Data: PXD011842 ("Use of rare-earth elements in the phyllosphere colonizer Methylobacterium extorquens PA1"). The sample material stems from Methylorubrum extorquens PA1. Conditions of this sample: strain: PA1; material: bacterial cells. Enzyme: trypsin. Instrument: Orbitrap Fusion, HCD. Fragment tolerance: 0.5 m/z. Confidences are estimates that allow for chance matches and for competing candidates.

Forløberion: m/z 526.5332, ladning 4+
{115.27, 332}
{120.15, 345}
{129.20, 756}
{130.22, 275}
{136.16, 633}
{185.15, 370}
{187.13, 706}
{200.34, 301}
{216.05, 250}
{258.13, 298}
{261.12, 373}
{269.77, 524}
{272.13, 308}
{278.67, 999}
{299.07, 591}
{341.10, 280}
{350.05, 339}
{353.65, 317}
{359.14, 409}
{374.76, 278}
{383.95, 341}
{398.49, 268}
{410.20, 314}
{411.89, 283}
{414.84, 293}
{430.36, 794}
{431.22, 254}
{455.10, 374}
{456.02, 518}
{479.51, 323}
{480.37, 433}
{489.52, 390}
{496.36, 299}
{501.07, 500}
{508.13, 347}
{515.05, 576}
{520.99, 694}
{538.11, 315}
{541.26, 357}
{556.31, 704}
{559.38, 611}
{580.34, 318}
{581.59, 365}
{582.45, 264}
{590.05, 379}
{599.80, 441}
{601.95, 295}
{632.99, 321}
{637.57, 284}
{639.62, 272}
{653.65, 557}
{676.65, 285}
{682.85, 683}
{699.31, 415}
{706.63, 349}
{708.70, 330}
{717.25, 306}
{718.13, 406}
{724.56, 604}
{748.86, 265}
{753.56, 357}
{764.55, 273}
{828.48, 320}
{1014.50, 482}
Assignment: SKKPVIAAIYGEEGTEASPR
Est. probability: 99%
Modifications: none; Formula: C92H151N25O31; Bonds covered: 7 of 19; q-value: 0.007; Measured neutral mass: 2102.104 Da; Order taken from the database: S1-A7, Y10-T15, P19-R20
Ions assigned:
- Imm-Y, 136.16
- y4++ or b2, 216.05
- y2, 272.13
- y3, 359.14
- b8++, 398.49
- y4, 430.36
- y4 iso1, 431.22
- b9++, 455.10
- y5, 559.38
- b7, 724.56